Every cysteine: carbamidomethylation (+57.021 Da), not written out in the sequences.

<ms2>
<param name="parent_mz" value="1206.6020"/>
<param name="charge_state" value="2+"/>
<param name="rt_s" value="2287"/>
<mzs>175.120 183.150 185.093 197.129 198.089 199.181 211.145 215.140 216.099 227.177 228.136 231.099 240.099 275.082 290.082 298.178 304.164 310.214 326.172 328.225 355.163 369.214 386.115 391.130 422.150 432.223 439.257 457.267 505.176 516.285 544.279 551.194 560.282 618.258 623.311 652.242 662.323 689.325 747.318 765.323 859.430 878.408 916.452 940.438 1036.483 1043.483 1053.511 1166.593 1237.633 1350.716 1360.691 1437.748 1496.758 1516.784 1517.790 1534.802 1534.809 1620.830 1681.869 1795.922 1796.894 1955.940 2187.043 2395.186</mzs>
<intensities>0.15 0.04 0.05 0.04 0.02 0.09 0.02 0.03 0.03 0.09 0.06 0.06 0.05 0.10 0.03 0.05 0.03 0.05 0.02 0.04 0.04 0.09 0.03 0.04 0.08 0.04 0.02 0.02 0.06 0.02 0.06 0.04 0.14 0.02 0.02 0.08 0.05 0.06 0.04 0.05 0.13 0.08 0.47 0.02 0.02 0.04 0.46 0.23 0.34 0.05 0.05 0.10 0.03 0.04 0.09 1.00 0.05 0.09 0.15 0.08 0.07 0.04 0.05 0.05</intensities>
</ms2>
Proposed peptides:
1. LLTECNFPSIAIHGGLEQQER, confident, 99%
Mods: only the fixed ones
Chemical formula: C104H166N30O34S
Theoretical neutral mass: 2411.1903 Da
Precursor error: -0.4 ppm
Bonds covered: 18 of 20
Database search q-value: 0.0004
Protein: RNA helicase (PF3D7_0209800, Q9TY94)
Location: 337-357
Taxon: Plasmodium falciparum
Interpreted peaks:
175.120 y1
185.093 internal PS
197.129 internal LT-H2O
199.181 a2
215.140 internal LT
227.177 b2
228.136 internal GGL
231.099 internal TE
275.082 internal CN
290.082 internal EC
298.178 internal PSI
304.164 y2
310.214 b3-H2O
328.225 b3
369.214 internal PSIA
391.130 internal TEC
422.150 internal CNF
432.223 y3
439.257 b4-H2O
457.267 b4
505.176 internal TECN
551.194 internal ECNF
560.282 y4
689.325 y5
859.430 y7
878.408 b7
916.452 y8
1036.483 y9-NH3
1053.511 y9
1166.593 y10
1237.633 y11
1350.716 y12
1437.748 y13
1496.758 b13
1516.784 y14-H2O
1517.790 y14-NH3
1534.802 y14
1681.869 y15
1795.922 y16
1955.940 y17

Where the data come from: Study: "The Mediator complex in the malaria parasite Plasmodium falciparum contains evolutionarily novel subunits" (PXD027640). Organism of origin: Plasmodium falciparum 3D7. Digestion was done with trypsin. MS/MS acquired on Q Exactive.